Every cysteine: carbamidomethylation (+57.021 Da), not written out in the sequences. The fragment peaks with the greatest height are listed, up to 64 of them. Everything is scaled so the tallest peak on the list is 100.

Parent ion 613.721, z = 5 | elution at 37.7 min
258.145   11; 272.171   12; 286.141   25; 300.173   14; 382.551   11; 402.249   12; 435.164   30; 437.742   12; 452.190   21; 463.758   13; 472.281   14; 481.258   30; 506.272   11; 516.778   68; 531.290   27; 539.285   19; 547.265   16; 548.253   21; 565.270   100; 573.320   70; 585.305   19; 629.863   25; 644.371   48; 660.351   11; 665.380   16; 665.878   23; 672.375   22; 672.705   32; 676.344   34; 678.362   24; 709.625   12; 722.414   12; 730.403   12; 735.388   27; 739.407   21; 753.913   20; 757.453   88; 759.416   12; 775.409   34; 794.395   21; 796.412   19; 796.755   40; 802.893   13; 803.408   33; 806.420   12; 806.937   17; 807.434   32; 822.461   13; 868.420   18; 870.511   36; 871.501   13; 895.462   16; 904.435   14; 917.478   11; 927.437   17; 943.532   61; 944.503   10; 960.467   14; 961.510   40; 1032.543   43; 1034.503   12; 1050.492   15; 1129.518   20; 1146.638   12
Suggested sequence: QHDALLGAEDPKLSEMALLASVVHTYQK
Confidence: very high
Calculated monoisotopic mass: 3063.5699 Da; Share of listed intensity explained: 56%; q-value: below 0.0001; Precursor neutral mass: 3063.569 Da; Stretches of unproven order: Q1-A4, E9-D10, P11-K12, L13-E15, T25-K28
Identified fragments: 258.145 -> y2-NH3, 382.551 -> y10^3, 435.164 -> b4-NH3, 437.742 -> y7^2, 452.190 -> b4, 481.258 -> y8^2, 516.778 -> y9^2, 539.285 -> y4, 547.265 -> b5-H2O, 548.253 -> b5-NH3, 565.270 -> b5, 573.320 -> y10^2, 629.863 -> y11^2, 660.351 -> b6-H2O, 665.380 -> y12^2, 665.878 -> y12^2 M+1, 672.375 -> y18^3, 672.705 -> y18^3 M+1, 676.344 -> y5, 678.362 -> b6, 735.388 -> b7, 775.409 -> y6, 794.395 -> b15-NH3^2, 796.412 -> y22^3, 802.893 -> b15^2, 806.420 -> b8, 868.420 -> b16^2, 895.462 -> y16^2, 960.467 -> b18^2, 961.510 -> y8, 1032.543 -> y9, 1050.492 -> b10, 1129.518 -> b11-H2O

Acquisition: The biological source of the sample is Myxococcus xanthus. Experimental condition: material: cells; treatment: biotin 100 µM and cephalexin 35 µg/ml; time: 4 h; medium: 1% CTT liquid medium; extract: streptavidin enrichment of biotinylated proteins, on-bead tryptic digest. Digested with trypsin. MS2 spectra: HCD, acquired on Orbitrap Exploris 480.